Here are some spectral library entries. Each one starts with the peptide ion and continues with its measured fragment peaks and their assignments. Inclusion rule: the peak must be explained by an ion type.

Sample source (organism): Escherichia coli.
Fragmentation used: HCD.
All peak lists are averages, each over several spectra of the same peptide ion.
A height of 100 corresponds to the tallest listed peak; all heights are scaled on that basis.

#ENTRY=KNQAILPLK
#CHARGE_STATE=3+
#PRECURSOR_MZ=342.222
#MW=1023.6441
	84.046=6 = immonium Q-17
	84.082=23 = immonium K-17
	86.098=100 = immonium L/I
	87.057=7 = immonium N
	129.103=17 = y1-18
	130.087=11 = y1-17
	147.114=21 = y1
	243.111=4 = int. NQ
	260.199=6 = y2
	357.252=19 = y3
	371.208=6 = b3
	442.242=9 = b4
	470.337=8 = y4
	555.329=7 = b5
Assignment confidence: very strong